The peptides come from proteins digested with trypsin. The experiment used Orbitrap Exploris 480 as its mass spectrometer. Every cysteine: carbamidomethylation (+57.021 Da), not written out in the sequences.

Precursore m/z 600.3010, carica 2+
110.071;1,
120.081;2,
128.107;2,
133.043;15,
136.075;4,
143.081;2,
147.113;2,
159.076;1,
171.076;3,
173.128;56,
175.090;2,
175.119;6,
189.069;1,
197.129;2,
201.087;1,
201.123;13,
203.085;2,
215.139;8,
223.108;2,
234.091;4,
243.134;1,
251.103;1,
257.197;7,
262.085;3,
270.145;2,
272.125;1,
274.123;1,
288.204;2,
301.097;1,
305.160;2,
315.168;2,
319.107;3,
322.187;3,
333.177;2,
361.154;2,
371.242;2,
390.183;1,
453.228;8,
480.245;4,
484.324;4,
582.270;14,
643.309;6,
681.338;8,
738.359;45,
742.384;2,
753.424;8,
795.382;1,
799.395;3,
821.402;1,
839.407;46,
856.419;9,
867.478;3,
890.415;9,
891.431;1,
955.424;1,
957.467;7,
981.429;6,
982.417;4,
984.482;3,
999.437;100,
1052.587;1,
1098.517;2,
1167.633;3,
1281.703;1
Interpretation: ELTGGVYFGEK
Match confidence: 99%
Lower-ranked matches: none in contention
Monoisotopic mass: 1198.5870 Da; Matched intensity: 11%; Cleavages seen: 7 of 10; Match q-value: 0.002; Order taken from the database: E1-L2, G5-V6, G9-E10
Ion assignments: 120.08 imm. F, 136.08 imm. Y, 147.11 y1, 215.14 a2, 243.13 b2, 315.17 y3-H2O, 333.18 y3, 480.25 y4, 643.31 y5, 799.40 y7, 856.42 y8, 957.47 y9
Probably mixed in: TVCTGVEMFR/2 at m/z 600.28, with 175.12 y1, 201.12 b2, 322.19 y2, 361.15 b3, 453.23 y3, 582.27 y4, 681.34 y5, 738.36 y6, 839.41 y7, 999.44 y8